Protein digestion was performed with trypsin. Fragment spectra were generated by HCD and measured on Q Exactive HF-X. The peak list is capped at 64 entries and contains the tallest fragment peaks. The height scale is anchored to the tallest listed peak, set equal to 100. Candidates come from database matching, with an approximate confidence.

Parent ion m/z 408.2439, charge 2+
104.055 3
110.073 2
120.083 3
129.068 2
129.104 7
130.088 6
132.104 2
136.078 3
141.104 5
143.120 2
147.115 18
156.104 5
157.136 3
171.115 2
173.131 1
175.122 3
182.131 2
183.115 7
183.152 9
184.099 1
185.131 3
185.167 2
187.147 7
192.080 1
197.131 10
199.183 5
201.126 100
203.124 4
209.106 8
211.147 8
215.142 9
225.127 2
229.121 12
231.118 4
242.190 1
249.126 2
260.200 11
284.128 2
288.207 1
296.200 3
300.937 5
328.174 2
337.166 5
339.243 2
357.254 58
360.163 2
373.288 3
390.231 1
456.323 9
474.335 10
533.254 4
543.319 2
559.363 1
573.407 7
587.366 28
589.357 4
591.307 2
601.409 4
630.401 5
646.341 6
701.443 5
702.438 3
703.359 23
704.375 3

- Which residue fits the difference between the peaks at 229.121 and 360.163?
  Here the gap is 131.042, a match for methionine (M) with its residue mass of 131.040.

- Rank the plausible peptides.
  DIMVPIK (confidence 95%)

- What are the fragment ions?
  {"201.126": "a2", "357.254": "y3", "587.366": "y5", "147.115": "y1", "229.121": "b2", "260.200": "y2", "197.131": "int(VP)", "183.152": "int(PI-CO)", "456.323": "y4", "211.147": "int(PI)", "129.104": "y1-H2O", "130.088": "y1-NH3", "203.124": "int(MV-CO)", "231.118": "int(MV)", "104.055": "imm M", "328.174": "int(MVP)", "360.163": "b3", "339.243": "y3-H2O", "242.190": "y2-H2O"}